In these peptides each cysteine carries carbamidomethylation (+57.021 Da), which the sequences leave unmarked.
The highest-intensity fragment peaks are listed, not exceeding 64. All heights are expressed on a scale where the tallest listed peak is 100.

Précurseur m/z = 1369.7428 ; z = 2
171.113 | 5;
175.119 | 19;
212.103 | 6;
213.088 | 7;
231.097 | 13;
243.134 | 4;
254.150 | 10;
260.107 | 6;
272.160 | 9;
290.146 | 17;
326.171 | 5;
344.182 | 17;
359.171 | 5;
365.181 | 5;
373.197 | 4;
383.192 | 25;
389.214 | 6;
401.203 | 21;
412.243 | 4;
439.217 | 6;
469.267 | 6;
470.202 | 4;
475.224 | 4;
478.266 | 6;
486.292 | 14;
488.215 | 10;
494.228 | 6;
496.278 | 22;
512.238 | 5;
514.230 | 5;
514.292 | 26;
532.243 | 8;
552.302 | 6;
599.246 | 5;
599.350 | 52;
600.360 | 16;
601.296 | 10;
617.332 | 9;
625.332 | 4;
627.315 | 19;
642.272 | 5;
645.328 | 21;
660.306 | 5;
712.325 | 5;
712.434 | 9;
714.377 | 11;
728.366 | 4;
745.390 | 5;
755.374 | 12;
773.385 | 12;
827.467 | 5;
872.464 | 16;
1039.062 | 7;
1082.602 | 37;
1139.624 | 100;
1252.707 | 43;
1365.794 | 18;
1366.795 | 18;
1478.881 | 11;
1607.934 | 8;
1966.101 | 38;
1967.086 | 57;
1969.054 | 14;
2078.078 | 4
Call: GLTELMQPNFELLLGPICLPLVDR
Estimated confidence: 99%
Mods: only the fixed ones
Formula: C124H204N30O35S2
Theoretical neutral mass: 2737.4547 Da
Taxon: Homo sapiens
Measured neutral mass: 2737.471 Da
Marked peaks:
1139.624 y10
599.350 y5
1252.707 y11
1082.602 y9
514.292 b5
383.192 b4-H2O
496.278 b5-H2O
401.203 b4
645.328 b6
627.315 b6-H2O
175.119 y1
1366.795 y12 13C
1365.794 y12
344.182 internal LTE
290.146 y2
872.464 y7
486.292 a5
231.097 internal TE
773.385 b7
755.374 b7-H2O
714.377 internal PNFELL
1478.881 y13
601.296 internal PNFEL
488.215 internal PNFE
254.150 b3-H2O
617.332 a6
712.434 y6
272.160 b3
1039.062 y18-NH3^2
213.088 internal TE-H2O
260.107 internal MQ
389.214 y3
212.103 internal PN
326.171 internal LTE-H2O
359.171 internal PNF
171.113 b2
745.390 a7
243.134 internal EL
475.224 internal TELM

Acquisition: The specimen is from Homo sapiens. The sample: tag: FLAG. Peptides were generated by digestion with trypsin. Which fragmentation method? HCD.